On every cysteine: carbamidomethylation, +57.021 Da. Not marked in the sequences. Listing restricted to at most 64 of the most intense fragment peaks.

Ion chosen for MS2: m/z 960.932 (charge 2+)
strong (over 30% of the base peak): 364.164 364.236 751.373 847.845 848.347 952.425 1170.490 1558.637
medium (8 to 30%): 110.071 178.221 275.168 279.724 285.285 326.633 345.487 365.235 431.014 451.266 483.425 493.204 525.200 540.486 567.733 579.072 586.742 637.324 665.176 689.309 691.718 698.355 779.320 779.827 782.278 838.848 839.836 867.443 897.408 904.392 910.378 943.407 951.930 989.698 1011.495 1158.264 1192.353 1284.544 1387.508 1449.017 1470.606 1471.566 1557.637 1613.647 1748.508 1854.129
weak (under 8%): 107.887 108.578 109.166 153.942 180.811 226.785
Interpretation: IIHSGENPYKCEECGK (prob. 99%)
Assigned peaks:
110.071 → imm. H
364.164 → y3
364.236 → b3
451.266 → b4
493.204 → y4
637.324 → b6
751.373 → b7
779.320 → y13^2
779.827 → y13^2 M+1
782.278 → y6
838.848 → y14-18^2
847.845 → y14^2
848.347 → y14^2 M+1
904.392 → y15^2
910.378 → y7
951.930 → prec-18^2
952.425 → prec-17^2
1011.495 → b9
1170.490 → y9
1284.544 → y10
1470.606 → y12
1557.637 → y13
1558.637 → y13 M+1

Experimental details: Conditions of this sample: run type: standard. Which fragmentation method? HCD. The peptides are synthetic standards.